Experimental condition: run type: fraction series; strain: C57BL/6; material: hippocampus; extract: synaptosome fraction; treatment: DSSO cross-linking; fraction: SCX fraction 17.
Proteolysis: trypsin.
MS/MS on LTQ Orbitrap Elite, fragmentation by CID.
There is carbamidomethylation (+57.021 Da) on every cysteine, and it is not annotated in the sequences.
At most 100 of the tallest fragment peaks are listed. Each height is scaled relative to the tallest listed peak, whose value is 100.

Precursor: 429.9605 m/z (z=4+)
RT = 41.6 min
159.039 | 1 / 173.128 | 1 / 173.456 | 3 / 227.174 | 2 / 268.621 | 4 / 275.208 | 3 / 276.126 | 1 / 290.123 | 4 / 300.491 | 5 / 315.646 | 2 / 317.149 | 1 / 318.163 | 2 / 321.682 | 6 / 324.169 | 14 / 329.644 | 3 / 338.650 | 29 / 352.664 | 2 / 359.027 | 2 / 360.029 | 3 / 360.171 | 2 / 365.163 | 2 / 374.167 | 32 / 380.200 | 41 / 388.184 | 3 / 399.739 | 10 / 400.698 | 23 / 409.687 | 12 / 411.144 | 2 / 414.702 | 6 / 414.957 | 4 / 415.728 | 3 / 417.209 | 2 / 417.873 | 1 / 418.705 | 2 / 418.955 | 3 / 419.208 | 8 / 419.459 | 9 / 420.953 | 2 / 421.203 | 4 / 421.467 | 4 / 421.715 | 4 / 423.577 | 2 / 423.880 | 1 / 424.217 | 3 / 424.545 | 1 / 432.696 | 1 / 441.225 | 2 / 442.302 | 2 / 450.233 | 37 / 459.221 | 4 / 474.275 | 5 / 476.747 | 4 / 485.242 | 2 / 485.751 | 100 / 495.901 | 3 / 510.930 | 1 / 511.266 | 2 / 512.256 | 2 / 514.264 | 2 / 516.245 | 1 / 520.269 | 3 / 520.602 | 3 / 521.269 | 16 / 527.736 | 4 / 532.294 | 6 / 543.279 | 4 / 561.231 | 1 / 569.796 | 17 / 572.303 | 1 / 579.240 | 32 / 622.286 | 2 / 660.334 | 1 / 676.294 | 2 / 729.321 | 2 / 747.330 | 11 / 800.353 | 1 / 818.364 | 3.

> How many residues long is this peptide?
It contains 15 residues.

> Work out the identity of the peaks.
275.21 is y2 +KK | 400.70 is y7 2+ | 450.23 is y8 2+ +V | 300.49 is y8 3+ | 485.75 is y9 2+ +A | 324.17 is y9 3+ | 521.27 is y10 2+ +A | 569.80 is y11 2+ +P | 380.20 is y11 3+ | 520.27 is y14 3+ +KYE | 159.04 is b1 +(carb)-D | 579.24 is b4 +KYE | 290.12 is b4 2+ | 676.29 is b5 +P | 338.65 is b5 2+ | 747.33 is b6 +A | 374.17 is b6 2+ | 818.36 is b7 +A | 409.69 is b7 2+ | 459.22 is b8 2+ +V | 441.23 is y8-H2O 2+ | 476.75 is y9-H2O 2+ | 561.23 is b4-H2O | 329.64 is b5-H2O 2+ | 729.32 is b6-H2O | 365.16 is b6-H2O 2+ | 800.35 is b7-H2O | 520.60 is y14 3+ M+1

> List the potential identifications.
(carb)-DKYEPAAVSEHGDKK
ID confidence: 85%